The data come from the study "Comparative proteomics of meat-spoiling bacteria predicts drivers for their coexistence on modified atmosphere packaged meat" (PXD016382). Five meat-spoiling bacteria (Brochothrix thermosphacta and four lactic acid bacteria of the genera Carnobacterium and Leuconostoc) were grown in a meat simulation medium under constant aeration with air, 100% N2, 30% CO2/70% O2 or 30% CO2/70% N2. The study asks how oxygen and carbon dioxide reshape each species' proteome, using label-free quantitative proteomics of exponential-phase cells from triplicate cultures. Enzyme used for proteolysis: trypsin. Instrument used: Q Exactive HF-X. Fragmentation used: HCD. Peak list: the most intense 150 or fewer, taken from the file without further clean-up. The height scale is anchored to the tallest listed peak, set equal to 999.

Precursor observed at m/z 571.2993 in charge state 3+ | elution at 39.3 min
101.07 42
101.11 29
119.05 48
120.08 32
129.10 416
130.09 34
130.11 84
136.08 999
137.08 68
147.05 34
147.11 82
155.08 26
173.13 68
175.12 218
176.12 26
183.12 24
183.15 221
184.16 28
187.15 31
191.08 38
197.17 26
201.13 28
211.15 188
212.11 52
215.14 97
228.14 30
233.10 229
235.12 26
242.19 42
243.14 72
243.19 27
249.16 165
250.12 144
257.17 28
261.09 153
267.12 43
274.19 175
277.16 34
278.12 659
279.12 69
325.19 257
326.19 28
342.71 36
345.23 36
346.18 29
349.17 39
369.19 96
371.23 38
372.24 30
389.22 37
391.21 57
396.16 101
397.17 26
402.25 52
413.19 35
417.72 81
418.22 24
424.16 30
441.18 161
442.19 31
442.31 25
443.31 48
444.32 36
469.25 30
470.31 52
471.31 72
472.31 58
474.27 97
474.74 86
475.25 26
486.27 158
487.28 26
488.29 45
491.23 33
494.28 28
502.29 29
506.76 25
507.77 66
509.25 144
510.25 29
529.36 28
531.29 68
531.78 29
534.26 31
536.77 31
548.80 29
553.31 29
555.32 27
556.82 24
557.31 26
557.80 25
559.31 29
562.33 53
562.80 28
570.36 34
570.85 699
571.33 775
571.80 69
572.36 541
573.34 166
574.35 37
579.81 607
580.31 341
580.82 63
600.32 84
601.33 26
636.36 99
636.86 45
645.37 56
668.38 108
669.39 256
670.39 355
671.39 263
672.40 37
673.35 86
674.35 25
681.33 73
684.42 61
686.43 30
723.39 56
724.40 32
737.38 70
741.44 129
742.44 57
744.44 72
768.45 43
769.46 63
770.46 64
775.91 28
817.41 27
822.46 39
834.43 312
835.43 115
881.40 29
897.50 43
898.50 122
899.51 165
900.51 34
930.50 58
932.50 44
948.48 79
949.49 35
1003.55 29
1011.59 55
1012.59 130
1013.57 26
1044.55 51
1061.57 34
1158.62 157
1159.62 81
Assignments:
m/z 147.11: y1 +K
m/z 389.22: y3 +NQ
m/z 486.27: y4 +P
m/z 600.32: y5 +N
m/z 737.38: y6 +H
m/z 369.19: y6²⁺
m/z 834.43: y7 +P
m/z 417.72: y7²⁺
m/z 948.48: y8 +N
m/z 474.74: y8²⁺
m/z 1061.57: y9 +L
m/z 531.29: y9²⁺
m/z 1158.62: y10 +P
m/z 579.81: y10²⁺
m/z 636.36: y11²⁺ +I
m/z 278.12: b2 +YN
m/z 441.18: b3 +Y
m/z 129.10: y1-H2O
m/z 130.09: y1-NH3
m/z 257.17: y2-H2O
m/z 469.25: y4-NH3
m/z 817.41: y7-NH3
m/z 1044.55: y9-NH3
m/z 261.09: b2-NH3
m/z 424.16: b3-NH3
m/z 250.12: a2
m/z 413.19: a3
m/z 183.15: int(IP-CO)
m/z 211.15: int(IP)
m/z 212.11: int(NP)
m/z 228.14: int(LN)
m/z 235.12: int(PH)
m/z 249.16: int(YI-CO)
m/z 277.16: int(YI)
m/z 325.19: int(PLN)
m/z 349.17: int(NPH)
m/z 391.21: int(NYI)
m/z 673.35: int(PLNPHN)
m/z 101.07: imm Q
m/z 101.11: imm K
m/z 136.08: imm Y
m/z 130.11: y1-H2O+i
m/z 137.08: imm Y+i
m/z 184.16: int(IP-CO)+i
m/z 279.12: b2+i
m/z 326.19: int(PLN)+i
m/z 418.22: y7²⁺+i
m/z 442.19: b3+i
m/z 487.28: y4+i
m/z 580.31: y10²⁺+i
m/z 580.82: y10²⁺+2i
m/z 601.33: y5+i
m/z 636.86: y11²⁺+i
m/z 674.35: int(PLNPHN)+i
m/z 835.43: y7+i
m/z 949.49: y8+i
m/z 1159.62: y10+i
Best hit: YNYIPLNPHNPNQK
Confidence in the match: 0.99
Runners-up: nothing close
PTMs: none
Mass error: +16.5 ppm
Intensity explained: 48%
Order taken from the database: Y1-N2, N12-Q13